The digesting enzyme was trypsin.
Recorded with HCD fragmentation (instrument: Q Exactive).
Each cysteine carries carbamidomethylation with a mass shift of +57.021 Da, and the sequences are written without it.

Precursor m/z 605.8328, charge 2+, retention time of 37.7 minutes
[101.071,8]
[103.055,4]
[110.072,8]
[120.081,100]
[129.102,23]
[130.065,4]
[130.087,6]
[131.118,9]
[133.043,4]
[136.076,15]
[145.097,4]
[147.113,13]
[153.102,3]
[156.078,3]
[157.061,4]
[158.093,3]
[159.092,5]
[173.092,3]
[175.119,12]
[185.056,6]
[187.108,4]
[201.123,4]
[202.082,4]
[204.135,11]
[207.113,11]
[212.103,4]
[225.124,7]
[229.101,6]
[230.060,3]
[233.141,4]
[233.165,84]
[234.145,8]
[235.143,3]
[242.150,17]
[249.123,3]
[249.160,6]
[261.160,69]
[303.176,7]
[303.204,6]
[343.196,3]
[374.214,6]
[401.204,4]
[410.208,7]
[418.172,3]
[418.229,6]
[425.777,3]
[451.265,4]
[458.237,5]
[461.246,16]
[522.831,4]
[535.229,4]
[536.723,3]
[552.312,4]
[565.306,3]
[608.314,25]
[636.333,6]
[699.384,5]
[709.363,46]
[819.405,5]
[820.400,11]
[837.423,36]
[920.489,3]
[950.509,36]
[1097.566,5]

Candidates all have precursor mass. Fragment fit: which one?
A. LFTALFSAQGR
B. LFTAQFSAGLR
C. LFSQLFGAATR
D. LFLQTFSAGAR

D fits best. Count the b and y ions that match: 4 for A, 4 for B, 4 for C and 10 for D.

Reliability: 0.99
Assigned peaks:
* 175.12 = y1+
* 303.18 = y3+
* 374.21 = y4+
* 461.25 = y5+
* 608.31 = y6+
* 709.36 = y7+
* 837.42 = y8+
* 950.51 = y9+
* 1097.57 = y10+
* 261.16 = b2+
* 158.09 = y1-NH3+
* 819.41 = y8-H2O+
* 820.40 = y8-NH3+
* 410.21 = y8-H2O++
* 233.17 = a2+
* 242.15 = int(LQ)
* 249.12 = int(TF)
* 343.20 = int(LQT)
* 101.07 = imm. Q
* 120.08 = imm. F
Looks chimeric with: SGFGNIAFDVGK/2 at m/z 606.31, with y1+ 147.11, y2+ 204.14, y3+ 303.20, y4+ 418.23, y6+ 636.33, y9+ 920.49